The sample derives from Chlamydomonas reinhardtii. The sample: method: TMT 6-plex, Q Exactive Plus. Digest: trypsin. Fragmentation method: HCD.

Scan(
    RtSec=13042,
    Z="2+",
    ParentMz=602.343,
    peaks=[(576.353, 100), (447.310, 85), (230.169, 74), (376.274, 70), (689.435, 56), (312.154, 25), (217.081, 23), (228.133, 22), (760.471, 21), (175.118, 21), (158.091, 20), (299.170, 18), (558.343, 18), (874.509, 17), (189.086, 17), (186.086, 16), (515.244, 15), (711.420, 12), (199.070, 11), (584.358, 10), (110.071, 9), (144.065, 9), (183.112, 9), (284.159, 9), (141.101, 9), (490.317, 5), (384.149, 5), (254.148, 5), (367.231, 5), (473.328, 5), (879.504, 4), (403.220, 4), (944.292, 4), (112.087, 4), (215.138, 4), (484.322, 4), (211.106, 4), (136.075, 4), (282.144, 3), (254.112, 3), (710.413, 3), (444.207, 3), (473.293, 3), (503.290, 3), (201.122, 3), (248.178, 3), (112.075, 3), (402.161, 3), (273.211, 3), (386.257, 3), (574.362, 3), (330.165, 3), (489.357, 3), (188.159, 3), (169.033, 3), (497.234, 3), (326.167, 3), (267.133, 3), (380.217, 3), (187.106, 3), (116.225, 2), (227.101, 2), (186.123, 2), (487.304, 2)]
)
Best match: DTINALEAK(tmt) (almost certain)
Modifications: a TMT 6/10/11-plex tag on K9
Share of listed intensity explained: 75%
Bonds covered: 7 of 8
Species: Chlamydomonas reinhardtii
Residues the ladder does not order: D1-T2
Fragment assignments: 158.091 is internal NA-CO | 186.086 is internal NA | 189.086 is a2+ | 199.070 is b2-H2O+ | 215.138 is internal TI | 217.081 is b2+ | 228.133 is internal IN | 230.169 is intact tag | 299.170 is internal INA | 312.154 is b3-H2O+ | 330.165 is b3+ | 376.274 is y1+ | 444.207 is b4+ | 447.310 is y2+ | 497.234 is b5-H2O+ | 515.244 is b5+ | 558.343 is y3-H2O+ | 576.353 is y3+ | 689.435 is y4+ | 760.471 is y5+ | 874.509 is y6+